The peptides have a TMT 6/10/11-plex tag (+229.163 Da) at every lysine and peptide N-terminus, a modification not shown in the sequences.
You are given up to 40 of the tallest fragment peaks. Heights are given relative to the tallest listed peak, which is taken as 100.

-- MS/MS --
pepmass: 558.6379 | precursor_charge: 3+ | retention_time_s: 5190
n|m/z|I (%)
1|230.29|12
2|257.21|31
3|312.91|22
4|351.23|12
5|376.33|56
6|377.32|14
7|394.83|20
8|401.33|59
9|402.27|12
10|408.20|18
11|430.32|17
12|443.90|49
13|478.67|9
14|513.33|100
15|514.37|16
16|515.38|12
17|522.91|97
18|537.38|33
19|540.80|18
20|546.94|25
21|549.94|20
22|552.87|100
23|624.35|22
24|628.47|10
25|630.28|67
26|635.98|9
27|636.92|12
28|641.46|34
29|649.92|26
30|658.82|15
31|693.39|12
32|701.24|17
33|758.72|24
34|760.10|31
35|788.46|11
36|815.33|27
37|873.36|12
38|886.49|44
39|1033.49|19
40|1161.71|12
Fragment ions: 257.21 [y2^2]; 351.23 [b5^2]; 376.33 [y1]; 377.32 [y1 M+1]; 394.83 [y4^2]; 408.20 [b6^2]; 430.32 [y5^2]; 443.90 [b7^2]; 513.33 [y2]; 514.37 [y2 M+1]; 522.91 [y7^2]; 552.87 [precursor-H2O^3]; 624.35 [y3-NH3]; 630.28 [b4]; 636.92 [y9^2]; 641.46 [y3]; 649.92 [b10^2]; 701.24 [b5]; 788.46 [y4]; 815.33 [b6]; 886.49 [b7]; 1033.49 [b8]; 1161.71 [b9]
Likeliest peptide: GDIDANAFQHK (99%)
Elemental formula: C68[13C]8H118N18[15N]2O22; Calculated monoisotopic mass: 1672.8939 Da; Share of listed intensity explained: 71%; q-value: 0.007; Residues the ladder does not order: G1-D2, I3-D4

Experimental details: The proteins had been digested by trypsin. Fragmentation was carried out by CID, with Orbitrap Fusion Lumos as the instrument. Fragments were measured at unit resolution, so match them within 0.5 m/z.